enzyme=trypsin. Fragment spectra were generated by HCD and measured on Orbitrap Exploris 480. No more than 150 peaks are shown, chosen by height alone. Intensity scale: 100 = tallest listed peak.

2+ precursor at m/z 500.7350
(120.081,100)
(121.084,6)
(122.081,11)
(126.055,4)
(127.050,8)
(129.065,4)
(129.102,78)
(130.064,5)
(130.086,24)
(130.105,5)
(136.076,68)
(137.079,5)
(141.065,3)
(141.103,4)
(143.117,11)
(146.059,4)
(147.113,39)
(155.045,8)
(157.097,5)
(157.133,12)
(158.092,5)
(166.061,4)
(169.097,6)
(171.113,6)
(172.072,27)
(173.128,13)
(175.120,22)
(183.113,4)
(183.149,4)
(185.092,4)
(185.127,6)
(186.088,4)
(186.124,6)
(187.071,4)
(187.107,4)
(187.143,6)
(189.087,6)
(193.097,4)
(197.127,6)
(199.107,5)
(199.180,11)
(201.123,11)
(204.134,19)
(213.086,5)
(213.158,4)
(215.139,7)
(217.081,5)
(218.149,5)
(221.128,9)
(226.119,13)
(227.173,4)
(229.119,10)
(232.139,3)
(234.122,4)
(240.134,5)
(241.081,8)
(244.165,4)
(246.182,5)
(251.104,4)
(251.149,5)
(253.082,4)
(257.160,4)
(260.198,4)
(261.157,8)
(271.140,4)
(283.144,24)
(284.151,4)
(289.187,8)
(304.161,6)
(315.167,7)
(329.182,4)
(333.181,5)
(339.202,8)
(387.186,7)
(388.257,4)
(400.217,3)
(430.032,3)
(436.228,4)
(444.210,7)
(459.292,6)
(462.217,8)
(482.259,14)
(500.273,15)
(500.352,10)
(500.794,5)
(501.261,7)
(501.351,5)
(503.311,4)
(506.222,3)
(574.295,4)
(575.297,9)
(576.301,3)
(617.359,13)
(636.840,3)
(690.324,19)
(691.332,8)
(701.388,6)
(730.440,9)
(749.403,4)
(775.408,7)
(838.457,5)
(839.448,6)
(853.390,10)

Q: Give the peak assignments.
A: 147.113 -> y1 +K; 204.134 -> y2 +G; 333.181 -> y3 +E; 462.217 -> y4 +E; 575.297 -> y5 +I; 690.324 -> y6 +D; 853.390 -> y7 +Y; 129.102 -> y1-H2O; 130.086 -> y1-NH3; 186.124 -> y2-H2O; 187.107 -> y2-NH3; 315.167 -> y3-H2O; 444.210 -> y4-H2O; 283.144 -> a2; 120.081 -> immonium F; 136.076 -> immonium Y; 121.084 -> immonium F iso1; 130.105 -> y1-H2O iso1; 137.079 -> immonium Y iso1; 576.301 -> y5 iso1; 691.332 -> y6 iso1

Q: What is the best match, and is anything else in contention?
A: FYDIEEGK 0.99